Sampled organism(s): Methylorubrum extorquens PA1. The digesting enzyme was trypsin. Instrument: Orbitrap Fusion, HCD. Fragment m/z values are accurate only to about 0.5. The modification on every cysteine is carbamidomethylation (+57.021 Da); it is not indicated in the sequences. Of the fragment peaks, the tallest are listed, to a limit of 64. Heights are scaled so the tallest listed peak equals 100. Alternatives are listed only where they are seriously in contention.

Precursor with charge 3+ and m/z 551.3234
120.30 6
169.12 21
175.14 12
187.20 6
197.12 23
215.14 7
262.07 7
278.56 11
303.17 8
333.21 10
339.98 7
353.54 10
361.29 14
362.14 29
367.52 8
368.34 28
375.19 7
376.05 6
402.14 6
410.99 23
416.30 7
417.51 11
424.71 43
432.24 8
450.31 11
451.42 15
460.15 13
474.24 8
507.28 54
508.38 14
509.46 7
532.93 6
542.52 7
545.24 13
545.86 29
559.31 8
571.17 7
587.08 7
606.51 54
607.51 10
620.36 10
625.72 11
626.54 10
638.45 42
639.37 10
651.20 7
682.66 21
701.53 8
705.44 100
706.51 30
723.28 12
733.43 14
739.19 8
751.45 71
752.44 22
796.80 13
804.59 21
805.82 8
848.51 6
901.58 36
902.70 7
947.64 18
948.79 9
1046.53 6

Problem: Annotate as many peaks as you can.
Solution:
187.20  a(2)
197.12  b(2)-H2O
215.14  b(2)
303.17  y(3)
353.54  y(7)++
424.71  b(8)++
432.24  y(4)-H2O
450.31  y(4)
451.42  y(9)++
507.28  y(5)
508.38  y(5) M+1
606.51  y(6)
607.51  y(6) M+1
620.36  b(6)-H2O
638.45  b(6)
639.37  b(6) M+1
705.44  y(7)
706.51  y(7) M+1
733.43  b(7)-H2O
751.45  b(7)
752.44  b(7) M+1
804.59  y(8)
848.51  b(8)
901.58  y(9)
902.70  y(9) M+1
947.64  b(9)
948.79  b(9) M+1
1046.53  b(10)

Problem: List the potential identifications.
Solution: ITAHTNLPVVVGFGVK (confidence 0.99)

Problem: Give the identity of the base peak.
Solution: The ion y(7) accounts for m/z 705.44: the last 7 residues (VVGFGVK), charge 1+.

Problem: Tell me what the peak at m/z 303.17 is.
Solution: At m/z 303.17: y(3), corresponding to the last 3 residues (GVK), charge 1+.

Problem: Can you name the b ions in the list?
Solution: b2, b6, b7, b8, b9 and b10.